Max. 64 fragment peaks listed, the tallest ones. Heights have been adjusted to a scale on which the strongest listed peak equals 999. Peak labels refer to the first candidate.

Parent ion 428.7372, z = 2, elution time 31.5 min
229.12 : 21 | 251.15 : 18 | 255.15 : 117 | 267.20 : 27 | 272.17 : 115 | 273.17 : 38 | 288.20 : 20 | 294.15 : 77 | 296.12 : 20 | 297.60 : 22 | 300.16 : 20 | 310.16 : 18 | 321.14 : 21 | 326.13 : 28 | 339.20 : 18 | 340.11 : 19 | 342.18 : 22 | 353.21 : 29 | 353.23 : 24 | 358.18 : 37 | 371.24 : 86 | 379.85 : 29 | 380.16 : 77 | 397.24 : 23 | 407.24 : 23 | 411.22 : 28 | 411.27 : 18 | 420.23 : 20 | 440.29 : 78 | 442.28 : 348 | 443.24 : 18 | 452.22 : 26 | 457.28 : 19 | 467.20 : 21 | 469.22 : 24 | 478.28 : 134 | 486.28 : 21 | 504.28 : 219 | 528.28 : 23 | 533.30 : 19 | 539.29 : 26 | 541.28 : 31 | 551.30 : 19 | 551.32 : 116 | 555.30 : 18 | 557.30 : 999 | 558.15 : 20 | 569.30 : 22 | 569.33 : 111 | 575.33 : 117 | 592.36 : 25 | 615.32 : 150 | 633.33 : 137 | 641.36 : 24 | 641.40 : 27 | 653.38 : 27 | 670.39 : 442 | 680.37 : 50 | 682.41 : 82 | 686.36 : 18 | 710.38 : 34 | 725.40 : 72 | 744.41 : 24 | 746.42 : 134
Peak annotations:
- y2 +PR, 272.17
- y3 +V, 371.24
- y4 +A, 442.28
- y5 +D, 557.30
- y6 +L, 670.39
- y2-17, 255.15
- y3-18, 353.23
- y5-18, 539.29
- precursor-17(2+), 420.23
- LD internal, 229.12
Putative peptide: WLDAVPR (confidence 99%)
Modifications: none
Calculated monoisotopic mass: 855.4603 Da
Matched intensity: 47%
Bond coverage: 5 of 6
Source protein: Glycerol kinase (glpK, A0A0H3C917)
Residues: 487-493
Stretches of unproven order: P6-R7

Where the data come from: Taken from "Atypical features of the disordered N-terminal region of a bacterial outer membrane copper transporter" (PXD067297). The analysed material came from Caulobacter vibrioides NA1000. Experimental condition: strain: NA1000; medium: PYE. The protease used was trypsin. Note that the instrument was timsTOF Pro.